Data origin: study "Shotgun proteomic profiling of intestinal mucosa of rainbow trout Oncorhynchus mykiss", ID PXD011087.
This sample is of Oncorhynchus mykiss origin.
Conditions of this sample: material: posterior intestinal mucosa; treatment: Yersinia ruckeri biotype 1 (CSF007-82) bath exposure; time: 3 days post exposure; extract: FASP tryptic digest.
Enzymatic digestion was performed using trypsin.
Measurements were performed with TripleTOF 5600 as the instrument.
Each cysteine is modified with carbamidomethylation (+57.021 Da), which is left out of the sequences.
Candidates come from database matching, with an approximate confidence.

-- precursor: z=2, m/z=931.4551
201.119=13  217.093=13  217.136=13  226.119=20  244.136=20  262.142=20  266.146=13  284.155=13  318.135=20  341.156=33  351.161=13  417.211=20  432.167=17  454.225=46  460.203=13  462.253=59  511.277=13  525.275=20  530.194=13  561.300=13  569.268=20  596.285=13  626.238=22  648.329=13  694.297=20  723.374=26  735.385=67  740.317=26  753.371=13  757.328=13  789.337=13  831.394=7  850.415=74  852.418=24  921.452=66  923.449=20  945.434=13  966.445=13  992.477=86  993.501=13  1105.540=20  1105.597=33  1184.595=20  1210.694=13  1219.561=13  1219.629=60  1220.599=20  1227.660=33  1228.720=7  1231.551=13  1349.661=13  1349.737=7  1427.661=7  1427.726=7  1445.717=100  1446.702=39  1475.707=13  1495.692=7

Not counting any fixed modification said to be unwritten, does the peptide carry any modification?
No, there is none to report.

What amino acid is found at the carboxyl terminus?
K = lysine.

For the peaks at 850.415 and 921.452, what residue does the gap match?
gap=71.037; residue=alanine (A); residue mass=71.037

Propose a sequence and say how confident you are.
LSTDPENLAADSSVSLDK (0.99)

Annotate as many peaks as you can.
262.14 -> y2, 462.25 -> y4, 735.39 -> y7, 850.42 -> y8, 921.45 -> y9, 992.48 -> y10, 1219.63 -> y12, 1445.72 -> y14, 831.39 -> y16^2+, 757.33 -> b7, 1427.73 -> y14-18, 284.16 -> b3-18, 740.32 -> b7-17, 852.42 -> b8-18, 923.45 -> b9-18

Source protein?
Glycosyl hydrolase family 13 catalytic domain-containing protein (LOC110500797, A0A8C7RM89), residues 478 to 495.

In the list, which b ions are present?
b7.